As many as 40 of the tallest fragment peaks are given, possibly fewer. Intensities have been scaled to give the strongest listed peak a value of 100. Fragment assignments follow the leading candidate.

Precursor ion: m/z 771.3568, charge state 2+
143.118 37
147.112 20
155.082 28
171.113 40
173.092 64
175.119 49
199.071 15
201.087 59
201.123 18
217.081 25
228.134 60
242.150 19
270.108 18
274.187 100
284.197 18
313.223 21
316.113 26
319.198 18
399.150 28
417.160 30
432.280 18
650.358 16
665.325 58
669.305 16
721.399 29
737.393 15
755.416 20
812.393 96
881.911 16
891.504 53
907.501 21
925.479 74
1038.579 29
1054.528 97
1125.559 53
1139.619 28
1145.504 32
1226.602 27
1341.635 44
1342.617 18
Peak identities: 175.119 y1 +R | 274.187 y2 +V | 665.325 y5 +FED | 812.393 y6 +F | 925.479 y7 +L | 1054.528 y8 +E | 1125.559 y9 +A | 1226.602 y10 +T | 1341.635 y11 +D | 201.087 b2 +AQ[Deamidated] | 316.113 b3 +D | 417.160 b4 +T | 399.150 b4-H2O | 173.092 a2 | 199.071 int DT-H2O | 217.081 int DT
Rank 1: AQ[Deamidated]DTAELFFEDVR [0.98]
Monoisotopic mass: 1540.7046 Da
Error: -3.6 ppm
Intensity explained: 58%
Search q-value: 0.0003
Source protein: Long-chain specific acyl-CoA dehydrogenase, mitochondrial (Acadl, P15650)
Protein positions: 255-267
Taxon: Rattus norvegicus
Observed mass: 1540.699 Da
Order not fixed by the main ion series: A1-Q2, F9-D11

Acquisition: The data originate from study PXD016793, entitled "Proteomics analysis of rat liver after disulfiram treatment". Taxon: Rattus norvegicus. Sample details: strain: Sprague-Dawley; material: liver; treatment: none (standard diet alone); dose: 0 mg/kg body weight; medium: standard diet; time: 12 weeks. Protein digestion was performed with trypsin. Mass spectrometer: Q Exactive. Fragmentation method: HCD.